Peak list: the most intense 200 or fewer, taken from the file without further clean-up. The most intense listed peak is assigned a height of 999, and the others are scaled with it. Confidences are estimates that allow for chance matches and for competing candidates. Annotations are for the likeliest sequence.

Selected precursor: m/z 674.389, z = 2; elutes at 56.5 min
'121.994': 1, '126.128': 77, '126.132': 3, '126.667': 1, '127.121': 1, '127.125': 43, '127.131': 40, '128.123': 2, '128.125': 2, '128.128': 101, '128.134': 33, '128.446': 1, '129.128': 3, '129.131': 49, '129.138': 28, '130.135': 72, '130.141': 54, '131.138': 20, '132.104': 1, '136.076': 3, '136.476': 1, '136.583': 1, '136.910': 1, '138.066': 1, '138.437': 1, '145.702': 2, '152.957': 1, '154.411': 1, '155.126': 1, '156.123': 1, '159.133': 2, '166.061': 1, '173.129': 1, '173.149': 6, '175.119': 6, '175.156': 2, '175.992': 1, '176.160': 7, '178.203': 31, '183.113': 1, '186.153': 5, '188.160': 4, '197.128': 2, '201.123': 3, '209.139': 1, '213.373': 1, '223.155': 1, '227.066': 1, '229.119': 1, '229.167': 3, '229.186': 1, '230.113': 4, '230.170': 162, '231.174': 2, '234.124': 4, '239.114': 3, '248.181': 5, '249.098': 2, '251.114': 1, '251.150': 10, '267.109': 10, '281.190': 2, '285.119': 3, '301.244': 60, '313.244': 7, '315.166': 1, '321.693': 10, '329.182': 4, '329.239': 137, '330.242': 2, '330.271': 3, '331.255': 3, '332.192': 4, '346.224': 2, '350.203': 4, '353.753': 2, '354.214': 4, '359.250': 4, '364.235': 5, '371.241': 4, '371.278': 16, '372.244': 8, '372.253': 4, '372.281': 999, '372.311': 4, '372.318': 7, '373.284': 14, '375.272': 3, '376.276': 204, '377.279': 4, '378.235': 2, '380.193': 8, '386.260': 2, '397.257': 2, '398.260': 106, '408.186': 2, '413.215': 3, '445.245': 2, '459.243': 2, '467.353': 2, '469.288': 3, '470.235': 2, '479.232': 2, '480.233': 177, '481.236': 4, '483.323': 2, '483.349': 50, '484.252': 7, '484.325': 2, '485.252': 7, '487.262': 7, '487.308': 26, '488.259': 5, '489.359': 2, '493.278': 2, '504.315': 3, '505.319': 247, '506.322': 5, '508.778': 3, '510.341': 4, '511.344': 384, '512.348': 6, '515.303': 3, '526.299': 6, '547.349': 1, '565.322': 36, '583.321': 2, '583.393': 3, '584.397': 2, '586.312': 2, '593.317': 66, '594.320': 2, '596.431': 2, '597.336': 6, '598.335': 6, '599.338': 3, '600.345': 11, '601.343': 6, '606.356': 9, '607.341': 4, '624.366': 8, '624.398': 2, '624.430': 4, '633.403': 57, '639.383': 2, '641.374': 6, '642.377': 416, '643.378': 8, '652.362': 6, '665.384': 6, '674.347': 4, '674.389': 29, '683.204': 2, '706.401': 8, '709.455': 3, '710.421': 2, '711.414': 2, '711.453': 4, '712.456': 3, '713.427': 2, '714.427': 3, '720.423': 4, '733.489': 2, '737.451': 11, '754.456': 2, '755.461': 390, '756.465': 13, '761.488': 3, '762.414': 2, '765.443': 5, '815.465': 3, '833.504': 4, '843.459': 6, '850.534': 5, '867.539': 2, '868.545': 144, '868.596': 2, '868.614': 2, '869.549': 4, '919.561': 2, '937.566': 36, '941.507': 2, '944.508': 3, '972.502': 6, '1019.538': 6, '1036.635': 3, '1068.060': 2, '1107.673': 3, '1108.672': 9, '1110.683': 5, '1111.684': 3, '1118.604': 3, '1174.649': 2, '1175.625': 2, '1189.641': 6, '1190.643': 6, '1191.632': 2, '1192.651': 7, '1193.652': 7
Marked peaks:
- 376.276: y_1
- 505.319: y_2
- 642.377: y_3
- 755.461: y_4
- 378.235: y_4(2+)
- 868.545: y_5
- 1019.538: y_6
- 329.239: b_1
- 480.233: b_2
- 593.317: b_3
- 706.401: b_4
- 843.459: b_5
- 972.502: b_6
- 359.250: y_1-NH3
- 487.308: y_2-H2O
- 624.366: y_3-H2O
- 737.451: y_4-H2O
- 850.534: y_5-H2O
- 301.244: a_1
- 565.322: a_3
- 815.465: a_5
- 944.508: a_6
- 665.384: precursor-H2O(2+)
- 674.389: precursor(2+)
- 223.155: int(LH-CO)
- 239.114: int(HE-CO)
- 249.098: int(HE-H2O)
- 251.150: int(LH)
- 267.109: int(HE)
- 364.235: int(LLH)
- 380.193: int(LHE)
- 493.278: int(LLHE)
- 230.170: whole tag
- 126.128: tag reporter
- 126.132: tag reporter
- 127.121: tag reporter
- 127.125: tag reporter
- 127.131: tag reporter
- 128.123: tag reporter
- 128.125: tag reporter
- 128.128: tag reporter
- 128.134: tag reporter
- 129.128: tag reporter
- 129.131: tag reporter
- 129.138: tag reporter
- 130.135: tag reporter
- 130.141: tag reporter
- 131.138: tag reporter
- 231.174: whole tag iso1
- 330.242: b_1 iso1
- 377.279: y_1 iso1
- 481.236: b_2 iso1
- 506.322: y_2 iso1
- 594.320: b_3 iso1
- 643.378: y_3 iso1
- 756.465: y_4 iso1
- 869.549: y_5 iso1
First choice: [+229.1629]-VC[+47.9847]LLHEK[+229.1629]
Assignment confidence: very likely, 90%
PTMs: a TMT 6/10/11-plex tag on the N-terminus, trioxidation on C2 and a TMT 6/10/11-plex tag on K7; Formula: C53[13C]8H104N12[15N]2O17S; Theoretical neutral mass: 1346.7634 Da; Share of listed intensity explained: 57%; Backbone bonds with an ion: 6 of 6; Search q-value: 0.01; From protein: Albumin (Alb, P07724); Taxon: Mus musculus

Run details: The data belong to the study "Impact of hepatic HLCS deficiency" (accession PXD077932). Sample species: Mus musculus. Recorded for this sample: run type: fraction series; material: liver; genotype: Hlcs floxed; time: 24 h fasted; tmt mix: eGFP-injected control and iCre-injected Hlcs liver knockout; fraction: 7. The protease used was trypsin. Peptides were fragmented with HCD and the spectra were recorded on Orbitrap Fusion Lumos.